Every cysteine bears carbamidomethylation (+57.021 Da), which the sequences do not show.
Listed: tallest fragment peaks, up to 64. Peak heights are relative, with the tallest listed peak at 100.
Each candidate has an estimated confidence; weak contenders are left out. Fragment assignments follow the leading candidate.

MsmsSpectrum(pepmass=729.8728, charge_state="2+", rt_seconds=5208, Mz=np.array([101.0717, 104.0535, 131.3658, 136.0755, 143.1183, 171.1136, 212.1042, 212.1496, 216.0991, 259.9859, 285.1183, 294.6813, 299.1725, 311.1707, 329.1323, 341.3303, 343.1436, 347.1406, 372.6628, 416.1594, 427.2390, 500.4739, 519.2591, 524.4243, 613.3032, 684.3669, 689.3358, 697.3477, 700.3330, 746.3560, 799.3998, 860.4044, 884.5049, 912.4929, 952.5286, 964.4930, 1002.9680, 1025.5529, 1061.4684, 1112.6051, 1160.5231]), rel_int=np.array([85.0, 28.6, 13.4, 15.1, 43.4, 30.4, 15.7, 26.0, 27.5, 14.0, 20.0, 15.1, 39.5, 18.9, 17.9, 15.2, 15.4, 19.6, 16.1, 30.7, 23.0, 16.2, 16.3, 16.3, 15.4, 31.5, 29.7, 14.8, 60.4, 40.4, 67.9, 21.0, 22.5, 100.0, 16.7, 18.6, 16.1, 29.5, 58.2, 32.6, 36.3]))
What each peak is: y2 +GK(+8.01) 212.1496 | y5 +SGA 427.2390 | y7 +GE 613.3032 | y8 +S 700.3330 | y9 +V 799.3998 | y10 +I 912.4929 | y11 +I 1025.5529 | y12 +S 1112.6051 | b3 +MSQ 347.1406 | b3-H2O 329.1323 | b4-H2O 416.1594 | internal SGA 216.0991 | imm. Q 101.0717 | imm. M 104.0535
Likeliest peptide: MSQSIIVSGESGAGK(+8.01), secure
PTMs: a heavy SILAC label on K15
Theoretical neutral mass: 1457.7275 Da
Precursor error: +2.4 ppm
Bond coverage: 8 of 14
Protein: Unconventional myosin-VI (MYO6, Q9UM54)
Neutral mass: 1457.731 Da

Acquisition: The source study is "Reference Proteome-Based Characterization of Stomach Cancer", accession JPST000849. The sample analysed here came from Homo sapiens. Experimental condition: strain: SNU-5; material: cells; health: stomach cancer; fraction: fraction 7. Enzyme used for proteolysis: trypsin. Acquired on Q Exactive with HCD.